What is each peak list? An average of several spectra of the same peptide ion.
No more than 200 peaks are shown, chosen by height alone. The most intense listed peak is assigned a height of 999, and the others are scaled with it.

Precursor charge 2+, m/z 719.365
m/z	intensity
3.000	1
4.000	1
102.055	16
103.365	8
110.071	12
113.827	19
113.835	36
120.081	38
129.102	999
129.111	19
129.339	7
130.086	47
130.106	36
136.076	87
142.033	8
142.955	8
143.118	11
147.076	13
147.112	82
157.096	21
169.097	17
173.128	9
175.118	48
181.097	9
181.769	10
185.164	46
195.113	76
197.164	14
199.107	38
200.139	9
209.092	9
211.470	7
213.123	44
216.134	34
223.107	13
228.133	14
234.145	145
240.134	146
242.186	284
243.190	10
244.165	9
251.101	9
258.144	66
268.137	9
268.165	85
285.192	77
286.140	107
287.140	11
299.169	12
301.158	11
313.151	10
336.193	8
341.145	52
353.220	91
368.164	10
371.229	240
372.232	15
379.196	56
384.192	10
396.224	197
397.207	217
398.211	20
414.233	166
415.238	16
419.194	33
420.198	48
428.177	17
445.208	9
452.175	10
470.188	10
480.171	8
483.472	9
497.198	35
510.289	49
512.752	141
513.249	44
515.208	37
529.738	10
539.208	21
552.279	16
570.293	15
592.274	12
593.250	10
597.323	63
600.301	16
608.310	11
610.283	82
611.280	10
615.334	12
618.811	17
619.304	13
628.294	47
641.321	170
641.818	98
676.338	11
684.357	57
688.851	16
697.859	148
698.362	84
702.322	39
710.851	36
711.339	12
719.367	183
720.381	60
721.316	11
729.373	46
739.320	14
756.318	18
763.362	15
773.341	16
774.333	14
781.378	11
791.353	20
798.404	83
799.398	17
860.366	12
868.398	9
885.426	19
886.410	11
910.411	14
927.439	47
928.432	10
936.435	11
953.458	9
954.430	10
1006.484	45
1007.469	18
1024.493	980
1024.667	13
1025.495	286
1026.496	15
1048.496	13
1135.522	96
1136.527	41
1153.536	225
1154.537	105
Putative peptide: [Carbamyl]-LKEPENSSIYSK
Est. probability: 98%
Alternatives: none found
Molecular formula: C62H100N16O23
Protein's organism: Escherichia coli
Labelled peaks: imm. E (102.06) | a1 (129.10) | y1-NH3 (130.09) | imm. Y (136.08) | y1 (147.11) | b1 (157.10) | y2-H2O (216.13) | internal YS-CO (223.11) | y2 (234.15) | internal KE-H2O (240.13) | internal YS (251.10) | internal KE (258.14) | b2-NH3 (268.17) | b2 (285.19) | internal PEN (341.15) | y3-H2O (379.20) | b3-H2O (396.22) | y3 (397.21) | y3 M+1 (398.21) | b3 (414.23) | b3 M+1 (415.24) | internal PENS (428.18) | internal EPEN (470.19) | y4 (510.29) | y9++ (512.75) | y9++ M+1 (513.25) | internal PENSS (515.21) | y5 (597.32) | internal PENSSI (628.29) | y11++ (641.32) | y11++ M+1 (641.82) | y6 (684.36) | precursor-NH3++ (710.85) | precursor++ (719.37) | y7-NH3 (781.38) | y7 (798.40) | y7 M+1 (799.40) | b8-H2O (910.41) | y8 (927.44) | y8 M+1 (928.43) | y9-H2O (1006.48) | y9-NH3 (1007.47) | y9 (1024.49) | y9 M+1 (1025.50) | y9 M+2 (1026.50) | y10-H2O (1135.52) | y10-H2O M+1 (1136.53) | y10 (1153.54) | y10 M+1 (1154.54)

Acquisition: Sample from Escherichia coli. The fragments were produced by HCD.